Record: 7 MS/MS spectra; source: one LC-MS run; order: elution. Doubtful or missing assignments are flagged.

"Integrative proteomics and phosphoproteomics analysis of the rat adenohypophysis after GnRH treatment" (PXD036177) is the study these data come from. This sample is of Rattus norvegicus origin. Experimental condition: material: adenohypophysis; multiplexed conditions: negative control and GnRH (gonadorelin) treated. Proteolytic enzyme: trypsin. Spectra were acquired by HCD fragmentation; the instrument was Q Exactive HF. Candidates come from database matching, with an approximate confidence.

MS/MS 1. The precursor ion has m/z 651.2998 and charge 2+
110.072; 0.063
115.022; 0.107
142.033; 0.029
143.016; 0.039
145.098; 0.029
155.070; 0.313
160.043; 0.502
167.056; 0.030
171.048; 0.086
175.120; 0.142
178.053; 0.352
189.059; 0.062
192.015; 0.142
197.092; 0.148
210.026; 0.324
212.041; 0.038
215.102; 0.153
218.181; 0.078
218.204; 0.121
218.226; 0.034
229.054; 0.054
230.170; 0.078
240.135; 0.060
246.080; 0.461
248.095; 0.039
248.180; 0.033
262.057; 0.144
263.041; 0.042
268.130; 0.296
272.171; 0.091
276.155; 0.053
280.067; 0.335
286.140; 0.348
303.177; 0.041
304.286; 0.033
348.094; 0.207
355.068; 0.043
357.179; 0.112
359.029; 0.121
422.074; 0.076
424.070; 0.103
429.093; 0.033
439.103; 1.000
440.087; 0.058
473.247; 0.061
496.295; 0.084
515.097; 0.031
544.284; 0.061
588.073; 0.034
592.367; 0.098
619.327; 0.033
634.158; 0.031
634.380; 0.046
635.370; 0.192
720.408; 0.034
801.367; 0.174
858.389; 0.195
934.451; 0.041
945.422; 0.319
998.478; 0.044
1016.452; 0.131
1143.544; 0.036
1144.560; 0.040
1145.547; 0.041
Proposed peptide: [Acetyl]-ATAASGPC[Carbamidomethyl]AGGSPR (99%)
Monoisotopic mass: 1300.5830 Da
Marked peaks: 175.12 -> y1, 197.09 -> b2-H2O, 215.10 -> b2, 268.13 -> b3-H2O, 272.17 -> y2, 286.14 -> b3, 357.18 -> b4, 473.25 -> y5, 544.28 -> y6, 801.37 -> y8, 858.39 -> y9, 945.42 -> y10, 1016.45 -> y11

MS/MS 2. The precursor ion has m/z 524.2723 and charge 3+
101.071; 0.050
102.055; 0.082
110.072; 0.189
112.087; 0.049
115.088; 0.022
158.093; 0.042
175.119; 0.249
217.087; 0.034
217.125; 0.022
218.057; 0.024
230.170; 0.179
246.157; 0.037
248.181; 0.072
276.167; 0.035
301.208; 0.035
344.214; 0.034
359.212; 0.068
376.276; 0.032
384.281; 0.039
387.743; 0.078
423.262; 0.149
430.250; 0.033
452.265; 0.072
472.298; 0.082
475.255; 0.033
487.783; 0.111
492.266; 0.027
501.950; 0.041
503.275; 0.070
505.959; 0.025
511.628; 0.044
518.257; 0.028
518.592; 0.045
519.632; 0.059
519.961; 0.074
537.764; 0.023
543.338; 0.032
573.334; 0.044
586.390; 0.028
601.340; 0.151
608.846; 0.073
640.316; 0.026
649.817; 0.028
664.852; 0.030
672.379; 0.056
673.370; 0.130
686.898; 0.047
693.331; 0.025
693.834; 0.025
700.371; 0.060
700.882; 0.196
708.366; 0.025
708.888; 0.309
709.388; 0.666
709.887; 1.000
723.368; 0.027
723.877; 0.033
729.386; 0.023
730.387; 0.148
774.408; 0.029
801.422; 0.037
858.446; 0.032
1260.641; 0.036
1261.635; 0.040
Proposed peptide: [TMT6plex]-LC[Carbamidomethyl]VQNSHQEAR (55%)
Marked peaks: 101.07 -> imm(Q), 102.06 -> imm(E), 110.07 -> imm(H), 112.09 -> imm(R-NH3), 158.09 -> y1-NH3, 175.12 -> y1, 230.17 -> tag ion, 246.16 -> y2, 503.28 -> b2, 518.26 -> parent-H2O+++, 518.59 -> parent-NH3+++, 640.32 -> y5

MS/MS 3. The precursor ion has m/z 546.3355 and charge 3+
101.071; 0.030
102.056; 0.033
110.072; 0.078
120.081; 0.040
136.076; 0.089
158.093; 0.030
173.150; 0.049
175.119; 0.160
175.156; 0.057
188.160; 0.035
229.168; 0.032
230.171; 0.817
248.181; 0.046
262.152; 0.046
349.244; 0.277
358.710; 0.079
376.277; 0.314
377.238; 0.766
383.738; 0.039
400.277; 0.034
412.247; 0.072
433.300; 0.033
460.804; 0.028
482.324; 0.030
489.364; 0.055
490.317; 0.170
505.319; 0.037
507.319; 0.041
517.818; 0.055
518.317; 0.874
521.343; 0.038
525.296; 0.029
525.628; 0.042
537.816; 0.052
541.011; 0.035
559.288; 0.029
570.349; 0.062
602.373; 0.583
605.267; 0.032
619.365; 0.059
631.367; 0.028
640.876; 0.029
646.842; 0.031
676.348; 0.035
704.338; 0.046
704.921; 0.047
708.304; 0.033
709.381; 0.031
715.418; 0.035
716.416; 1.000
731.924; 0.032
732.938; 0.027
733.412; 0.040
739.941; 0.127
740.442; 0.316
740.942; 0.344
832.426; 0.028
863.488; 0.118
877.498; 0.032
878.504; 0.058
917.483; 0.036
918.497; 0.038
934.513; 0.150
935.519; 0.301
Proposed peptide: [TMT6plex]-GYLK[TMT6plex]DPEK[TMT6plex] (85%)
Monoisotopic mass: 1635.9804 Da
Marked peaks: 102.06 -> imm(E), 136.08 -> imm(Y), 230.17 -> tag ion, 376.28 -> y1, 460.80 -> b4++, 505.32 -> y2, 518.32 -> b5++, 570.35 -> internal K[TMT6plex]DP, 602.37 -> y3, 631.37 -> b7++

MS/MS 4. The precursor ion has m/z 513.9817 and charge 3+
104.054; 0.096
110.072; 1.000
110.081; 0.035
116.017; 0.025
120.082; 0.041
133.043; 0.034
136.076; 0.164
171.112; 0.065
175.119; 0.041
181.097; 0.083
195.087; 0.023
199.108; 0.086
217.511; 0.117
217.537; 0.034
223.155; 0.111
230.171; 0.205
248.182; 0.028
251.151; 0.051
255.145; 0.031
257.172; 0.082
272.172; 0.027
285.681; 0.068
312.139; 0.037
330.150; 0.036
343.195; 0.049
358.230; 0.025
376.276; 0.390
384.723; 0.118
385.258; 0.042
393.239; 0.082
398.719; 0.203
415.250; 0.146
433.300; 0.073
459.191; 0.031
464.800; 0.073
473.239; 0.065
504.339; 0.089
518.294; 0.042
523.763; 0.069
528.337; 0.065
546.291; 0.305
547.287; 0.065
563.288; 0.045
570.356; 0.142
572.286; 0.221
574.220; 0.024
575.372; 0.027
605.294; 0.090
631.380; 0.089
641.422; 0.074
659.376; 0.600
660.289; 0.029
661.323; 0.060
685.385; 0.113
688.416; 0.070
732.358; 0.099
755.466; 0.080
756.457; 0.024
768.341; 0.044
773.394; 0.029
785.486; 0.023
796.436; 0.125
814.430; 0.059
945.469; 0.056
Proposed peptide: [TMT6plex]-ANLLNPPNTK[TMT6plex] (99%)
Monoisotopic mass: 1538.9186 Da
Marked peaks: 230.17 -> tag ion, 376.28 -> y1, 384.72 -> y5-NH3++, 393.24 -> y5++, 415.25 -> b2, 528.34 -> b3, 641.42 -> b4, 688.42 -> y4, 755.47 -> b5, 785.49 -> y5

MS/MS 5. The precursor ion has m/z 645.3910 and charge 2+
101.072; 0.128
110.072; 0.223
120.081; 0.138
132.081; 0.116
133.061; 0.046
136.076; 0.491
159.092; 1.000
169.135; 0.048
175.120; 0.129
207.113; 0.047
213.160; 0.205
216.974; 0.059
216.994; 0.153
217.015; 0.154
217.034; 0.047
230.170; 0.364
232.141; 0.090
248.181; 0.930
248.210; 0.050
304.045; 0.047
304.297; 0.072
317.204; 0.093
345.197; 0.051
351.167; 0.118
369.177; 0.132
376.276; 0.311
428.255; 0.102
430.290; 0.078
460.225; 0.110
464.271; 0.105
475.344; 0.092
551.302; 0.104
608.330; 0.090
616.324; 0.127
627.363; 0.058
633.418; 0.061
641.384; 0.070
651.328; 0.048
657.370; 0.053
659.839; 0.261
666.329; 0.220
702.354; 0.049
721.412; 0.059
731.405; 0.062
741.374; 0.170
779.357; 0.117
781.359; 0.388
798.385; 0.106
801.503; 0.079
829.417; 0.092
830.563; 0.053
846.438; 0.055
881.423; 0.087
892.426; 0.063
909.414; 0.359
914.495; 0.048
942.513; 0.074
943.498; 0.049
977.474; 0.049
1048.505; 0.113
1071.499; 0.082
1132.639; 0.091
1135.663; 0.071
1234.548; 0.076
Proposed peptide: [TMT6plex]-DDIELVK[TMT6plex] (90%)
Monoisotopic mass: 1288.7644 Da
Marked peaks: 230.17 -> tag ion, 317.20 -> a1, 345.20 -> b1, 376.28 -> y1, 460.23 -> b2, 475.34 -> y2, 702.35 -> b4, 914.50 -> b6

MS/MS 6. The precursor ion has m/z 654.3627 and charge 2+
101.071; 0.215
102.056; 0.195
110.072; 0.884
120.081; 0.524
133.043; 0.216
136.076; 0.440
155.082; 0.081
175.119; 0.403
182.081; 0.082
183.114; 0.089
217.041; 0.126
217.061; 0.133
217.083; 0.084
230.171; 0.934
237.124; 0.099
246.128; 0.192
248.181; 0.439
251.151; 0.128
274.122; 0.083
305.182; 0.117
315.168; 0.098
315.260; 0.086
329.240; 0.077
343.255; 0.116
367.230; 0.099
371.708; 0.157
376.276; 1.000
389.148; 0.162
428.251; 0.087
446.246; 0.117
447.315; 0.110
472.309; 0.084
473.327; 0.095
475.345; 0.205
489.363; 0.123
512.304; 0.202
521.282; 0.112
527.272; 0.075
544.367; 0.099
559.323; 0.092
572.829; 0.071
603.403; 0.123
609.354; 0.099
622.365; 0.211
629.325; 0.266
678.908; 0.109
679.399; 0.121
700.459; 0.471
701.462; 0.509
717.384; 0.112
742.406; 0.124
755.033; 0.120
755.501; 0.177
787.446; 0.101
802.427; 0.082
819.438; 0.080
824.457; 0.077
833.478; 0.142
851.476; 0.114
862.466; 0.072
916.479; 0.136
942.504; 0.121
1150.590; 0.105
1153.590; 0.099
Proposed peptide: [TMT6plex]-TDLVEQAFR (90%)
Monoisotopic mass: 1306.7084 Da
Marked peaks: 101.07 -> imm(Q), 102.06 -> imm(E), 120.08 -> imm(F), 175.12 -> y1, 230.17 -> tag ion, 446.25 -> b2, 521.28 -> y4, 559.32 -> b3, 787.45 -> b5, 862.47 -> y7

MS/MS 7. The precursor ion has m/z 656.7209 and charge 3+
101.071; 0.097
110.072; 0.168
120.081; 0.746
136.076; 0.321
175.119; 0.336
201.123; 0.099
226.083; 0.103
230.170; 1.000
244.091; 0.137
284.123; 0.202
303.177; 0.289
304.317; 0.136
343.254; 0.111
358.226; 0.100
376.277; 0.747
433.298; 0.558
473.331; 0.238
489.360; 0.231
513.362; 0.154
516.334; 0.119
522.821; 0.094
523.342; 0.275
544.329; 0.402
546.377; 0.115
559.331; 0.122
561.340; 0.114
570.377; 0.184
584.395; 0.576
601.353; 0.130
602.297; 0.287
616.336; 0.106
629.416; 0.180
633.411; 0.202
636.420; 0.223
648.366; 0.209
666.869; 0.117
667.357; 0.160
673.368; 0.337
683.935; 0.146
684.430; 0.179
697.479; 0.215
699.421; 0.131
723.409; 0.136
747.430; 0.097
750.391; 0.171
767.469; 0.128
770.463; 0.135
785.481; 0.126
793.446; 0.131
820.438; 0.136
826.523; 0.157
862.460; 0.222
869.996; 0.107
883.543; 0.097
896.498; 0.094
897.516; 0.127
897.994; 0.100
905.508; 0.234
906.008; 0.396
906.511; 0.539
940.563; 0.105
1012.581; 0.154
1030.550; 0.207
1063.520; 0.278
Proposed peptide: [TMT6plex]-QEDK[TMT6plex]LEMLFK[TMT6plex] (99%)
Monoisotopic mass: 1967.1370 Da
Marked peaks: 101.07 -> imm(Q), 120.08 -> imm(F), 230.17 -> tag ion, 358.23 -> b1, 376.28 -> y1, 523.34 -> y2, 601.35 -> b6++, 602.30 -> b3, 636.42 -> y3, 666.87 -> b7++, 683.94 -> y7++, 684.43 -> y7++ 13C, 723.41 -> b8++, 767.47 -> y4, 896.50 -> y5
Likely also present: [TMT6plex]-AIVAIENPADVSVISSR, charge 3, m/z 657.38; its peaks: 175.12 -> y1, 513.36 -> b3, 561.34 -> y5, 584.40 -> b4, 648.37 -> y6, 697.48 -> b5, 826.52 -> b6, 862.46 -> y8, 940.56 -> b7, 1030.55 -> y10